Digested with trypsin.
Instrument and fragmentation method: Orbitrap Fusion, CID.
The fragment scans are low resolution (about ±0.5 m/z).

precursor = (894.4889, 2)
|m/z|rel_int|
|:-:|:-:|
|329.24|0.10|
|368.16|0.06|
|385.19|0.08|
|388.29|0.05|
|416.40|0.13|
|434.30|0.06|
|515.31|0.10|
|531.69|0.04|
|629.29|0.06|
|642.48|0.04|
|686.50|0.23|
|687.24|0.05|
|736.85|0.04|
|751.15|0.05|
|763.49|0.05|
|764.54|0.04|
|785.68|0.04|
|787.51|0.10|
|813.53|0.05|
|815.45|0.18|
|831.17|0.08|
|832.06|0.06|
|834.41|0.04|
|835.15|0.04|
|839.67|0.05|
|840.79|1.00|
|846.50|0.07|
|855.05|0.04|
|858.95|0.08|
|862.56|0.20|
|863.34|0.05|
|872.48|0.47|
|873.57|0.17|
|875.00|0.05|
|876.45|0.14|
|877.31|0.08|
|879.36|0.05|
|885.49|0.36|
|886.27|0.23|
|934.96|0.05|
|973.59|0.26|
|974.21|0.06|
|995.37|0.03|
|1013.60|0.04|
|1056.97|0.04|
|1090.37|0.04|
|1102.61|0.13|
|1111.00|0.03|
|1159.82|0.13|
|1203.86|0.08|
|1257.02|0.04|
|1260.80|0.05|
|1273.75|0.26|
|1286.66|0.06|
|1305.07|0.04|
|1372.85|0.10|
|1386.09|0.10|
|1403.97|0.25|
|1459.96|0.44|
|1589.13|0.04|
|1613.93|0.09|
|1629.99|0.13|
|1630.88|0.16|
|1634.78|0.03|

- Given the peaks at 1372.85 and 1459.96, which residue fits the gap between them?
  The peaks are 87.11 apart, matching serine (S) with residue mass 87.03.

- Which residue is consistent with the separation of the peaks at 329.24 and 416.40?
  Observed difference: 87.16. Matching residue: serine (S). Residue mass: 87.03.

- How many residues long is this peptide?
  Residues: 15.

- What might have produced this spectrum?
  (tmt)-VSVNGESAETTVPLR
Posterior probability: 99%

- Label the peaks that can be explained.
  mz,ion
385.19,y3
1159.82,y11
1273.75,y12
1372.85,y13
1459.96,y14
329.24,b1
416.40,b2
515.31,b3
629.29,b4
1203.86,b10
1403.97,b12
1613.93,b14
368.16,y3-NH3
1286.66,b11-H2O
388.29,a2
787.51,a6
686.50,y6 or b5
815.45,b6 or y7
973.59,y9 or b8
1102.61,y10 or b9
885.49,prec-H2O 2+

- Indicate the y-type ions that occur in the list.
  y3, y11, y12, y13 and y14.

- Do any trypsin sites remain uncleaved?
  Count: 0.